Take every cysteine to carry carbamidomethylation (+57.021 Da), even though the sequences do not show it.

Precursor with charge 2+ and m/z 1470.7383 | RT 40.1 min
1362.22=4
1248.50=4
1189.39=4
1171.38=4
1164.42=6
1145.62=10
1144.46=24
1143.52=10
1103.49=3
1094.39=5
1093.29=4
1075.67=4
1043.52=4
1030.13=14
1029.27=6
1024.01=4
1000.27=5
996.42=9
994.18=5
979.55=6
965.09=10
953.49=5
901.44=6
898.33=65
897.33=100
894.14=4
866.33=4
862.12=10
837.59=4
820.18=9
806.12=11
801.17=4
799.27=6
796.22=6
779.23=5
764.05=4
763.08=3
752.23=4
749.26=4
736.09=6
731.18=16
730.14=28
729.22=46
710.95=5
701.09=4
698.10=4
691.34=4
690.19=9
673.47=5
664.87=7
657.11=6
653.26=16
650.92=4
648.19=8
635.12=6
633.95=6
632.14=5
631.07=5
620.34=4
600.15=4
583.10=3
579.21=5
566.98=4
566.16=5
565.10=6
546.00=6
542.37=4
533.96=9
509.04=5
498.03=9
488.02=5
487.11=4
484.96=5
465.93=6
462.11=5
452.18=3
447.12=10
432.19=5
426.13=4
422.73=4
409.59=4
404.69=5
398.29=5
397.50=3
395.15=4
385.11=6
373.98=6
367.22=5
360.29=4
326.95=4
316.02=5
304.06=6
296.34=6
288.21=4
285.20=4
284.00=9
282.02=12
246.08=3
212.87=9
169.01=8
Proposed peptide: IVTASYTDLQDYTYYFVPAPWLSVK, probability 90%
Modified residues: none | Elemental formula: C142H202N28O40 | Calculated monoisotopic mass: 2939.4633 Da | Precursor error: -0.4 ppm | Bond coverage: 9 of 24 | Neutral mass: 2939.462 Da | Residues the ladder does not order: I1-V2, T3-A4, S5-Y6, T7-Y15, P18-A19, W21-S23, V24-K25
Peak assignments:
897.33: y8
898.33: y8 13C
729.22: y6
730.14: y6 13C
1144.46: y19-H2O(2+)
1143.52: y10
996.42: y9
212.87: b2
385.11: b4
635.12: b6
316.02: y3-NH3
632.14: y5
1189.39: b11-H2O
246.08: y2

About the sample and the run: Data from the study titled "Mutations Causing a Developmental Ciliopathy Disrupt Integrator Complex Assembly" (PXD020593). Species in the dataset: Drosophila melanogaster and Homo sapiens. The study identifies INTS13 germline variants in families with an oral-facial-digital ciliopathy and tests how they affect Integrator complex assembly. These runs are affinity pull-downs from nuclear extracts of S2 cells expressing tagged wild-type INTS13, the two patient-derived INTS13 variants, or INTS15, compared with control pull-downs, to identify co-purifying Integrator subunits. Sample conditions: strain: S2. Protein digestion was performed with trypsin. For these measurements the instrument was Orbitrap Fusion. Low-resolution MS/MS; allow 0.5 m/z on fragment masses.